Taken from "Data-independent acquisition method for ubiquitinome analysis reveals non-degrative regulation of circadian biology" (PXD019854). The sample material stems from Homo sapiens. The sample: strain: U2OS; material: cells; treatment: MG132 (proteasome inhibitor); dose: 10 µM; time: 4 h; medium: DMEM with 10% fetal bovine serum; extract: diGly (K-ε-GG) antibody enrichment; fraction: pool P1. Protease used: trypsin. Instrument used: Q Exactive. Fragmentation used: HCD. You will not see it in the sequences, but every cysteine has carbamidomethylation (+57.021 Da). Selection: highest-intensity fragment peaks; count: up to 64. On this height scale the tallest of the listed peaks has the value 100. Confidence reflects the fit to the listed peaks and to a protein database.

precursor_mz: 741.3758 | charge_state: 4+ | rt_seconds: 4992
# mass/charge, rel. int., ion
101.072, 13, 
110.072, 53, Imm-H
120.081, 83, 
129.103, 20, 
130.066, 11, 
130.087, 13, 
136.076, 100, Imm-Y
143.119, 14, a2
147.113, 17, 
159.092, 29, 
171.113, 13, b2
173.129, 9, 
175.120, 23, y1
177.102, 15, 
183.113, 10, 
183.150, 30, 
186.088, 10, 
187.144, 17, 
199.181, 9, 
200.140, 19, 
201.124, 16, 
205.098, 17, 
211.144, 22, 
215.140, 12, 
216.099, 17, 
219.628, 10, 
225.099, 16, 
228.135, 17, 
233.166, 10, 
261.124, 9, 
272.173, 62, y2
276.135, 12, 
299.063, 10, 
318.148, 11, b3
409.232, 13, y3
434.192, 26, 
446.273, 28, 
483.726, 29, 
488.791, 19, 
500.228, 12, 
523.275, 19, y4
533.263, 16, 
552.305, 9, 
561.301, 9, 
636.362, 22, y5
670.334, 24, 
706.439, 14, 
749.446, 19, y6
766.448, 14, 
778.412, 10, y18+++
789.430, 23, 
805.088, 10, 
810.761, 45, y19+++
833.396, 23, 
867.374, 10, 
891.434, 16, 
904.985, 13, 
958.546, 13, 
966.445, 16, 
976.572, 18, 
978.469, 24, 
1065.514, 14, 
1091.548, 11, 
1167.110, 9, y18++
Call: LGM[Oxidation]TNPPYILEHLEEM[Oxidation]AK[GG]ILNHPR
Est. probability: 90%
Calculated mass: 2961.4841 Da; Precursor mass error: -3.4 ppm; Protein's organism: Homo sapiens; Observed mass: 2961.474 Da; Residues the ladder does not order: L1-G2, T4-N5, P7-K18